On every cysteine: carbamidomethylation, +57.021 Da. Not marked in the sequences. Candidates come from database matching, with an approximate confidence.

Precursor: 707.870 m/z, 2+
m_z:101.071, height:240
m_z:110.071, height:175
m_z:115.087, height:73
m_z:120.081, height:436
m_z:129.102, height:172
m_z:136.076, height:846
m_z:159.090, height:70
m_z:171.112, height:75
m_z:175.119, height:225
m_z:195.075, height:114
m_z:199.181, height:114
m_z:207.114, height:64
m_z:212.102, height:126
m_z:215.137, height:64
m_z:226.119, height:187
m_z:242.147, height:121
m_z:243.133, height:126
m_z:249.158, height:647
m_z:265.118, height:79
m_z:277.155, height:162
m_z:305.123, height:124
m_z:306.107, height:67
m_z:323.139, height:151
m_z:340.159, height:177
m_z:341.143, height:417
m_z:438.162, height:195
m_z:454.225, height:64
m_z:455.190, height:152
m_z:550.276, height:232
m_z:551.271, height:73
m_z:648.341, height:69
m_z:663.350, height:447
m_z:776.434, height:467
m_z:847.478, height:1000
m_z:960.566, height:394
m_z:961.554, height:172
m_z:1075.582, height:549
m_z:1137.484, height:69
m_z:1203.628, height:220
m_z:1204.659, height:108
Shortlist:
1. NPQDIALLNNFR | 0.90
PTMs: none
Explained intensity: 63%
Backbone bonds with an ion: 8 of 11
Organism: Saccharomyces cerevisiae
Observed mass: 1413.725 Da
Residues whose order the peaks leave open: N1-P2, N9-F11
Peak assignments: 101.07 -> imm Q | 120.08 -> imm F | 175.12 -> y1+ | 195.08 -> b2-NH3+ | 212.10 -> b2+ | 226.12 -> int. PQ | 323.14 -> b3-NH3+ | 340.16 -> b3+ | 341.14 -> int. PQD | 438.16 -> b4-NH3+ | 454.23 -> int. PQDI | 455.19 -> b4+ | 550.28 -> y4+ | 663.35 -> y5+ | 776.43 -> y6+ | 847.48 -> y7+ | 960.57 -> y8+ | 1075.58 -> y9+ | 1203.63 -> y10+

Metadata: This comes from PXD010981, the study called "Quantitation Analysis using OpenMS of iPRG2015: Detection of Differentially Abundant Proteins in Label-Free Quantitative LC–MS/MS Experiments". The sample is from Saccharomyces cerevisiae. Conditions of this sample: strain: S288c (ATCC 204508); material: tryptic digest of whole cells with spiked-in protein digests; spike-in mixture: sample 1. The proteins underwent trypsin digestion. Instrument: Q Exactive (fragmentation by HCD).